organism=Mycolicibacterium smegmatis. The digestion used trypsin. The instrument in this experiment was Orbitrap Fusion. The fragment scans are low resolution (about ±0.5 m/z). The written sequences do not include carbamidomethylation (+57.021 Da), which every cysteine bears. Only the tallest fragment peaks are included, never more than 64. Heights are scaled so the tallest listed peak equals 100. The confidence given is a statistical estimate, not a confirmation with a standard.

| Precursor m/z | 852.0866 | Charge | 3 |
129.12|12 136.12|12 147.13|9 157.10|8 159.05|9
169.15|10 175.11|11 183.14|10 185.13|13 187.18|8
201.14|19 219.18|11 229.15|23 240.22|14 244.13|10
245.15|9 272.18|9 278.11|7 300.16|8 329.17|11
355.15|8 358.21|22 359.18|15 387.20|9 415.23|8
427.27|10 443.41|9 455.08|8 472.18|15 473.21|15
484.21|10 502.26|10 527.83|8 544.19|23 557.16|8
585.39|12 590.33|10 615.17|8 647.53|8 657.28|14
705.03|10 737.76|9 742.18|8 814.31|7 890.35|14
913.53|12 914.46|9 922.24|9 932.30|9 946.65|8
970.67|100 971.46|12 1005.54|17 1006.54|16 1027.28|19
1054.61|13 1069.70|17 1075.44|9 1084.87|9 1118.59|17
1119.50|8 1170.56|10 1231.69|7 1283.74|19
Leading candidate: GSIEDIPMEDAILTGVAHDRSEAK [very likely]
Mods: none
Theoretical neutral mass: 2553.2381 Da
Mass error: -0.0 ppm
Matched intensity: 38%
Bond coverage: 10 of 23
From protein: Aspartokinase (ask, I7GFK4)
Protein positions: 243-266
Taxon: Mycolicibacterium smegmatis
Peak identities: 970.67 = y18++; 1027.28 = y19++; 201.14 = y2-NH3+; 1283.74 = y12+; 1069.70 = y10+; 240.22 = b3-H2O+; 913.53 = y8+; 129.12 = y1-H2O+; 329.17 = y3-H2O+; 502.26 = b5+; 484.21 = b5-H2O+ or y14-H2O+++; 590.33 = y5+; 1170.56 = y11+; 147.13 = y1+; 922.24 = y17++; 914.46 = y8+ isotope; 1084.87 = y20++; 387.20 = b4+; 647.53 = y18+++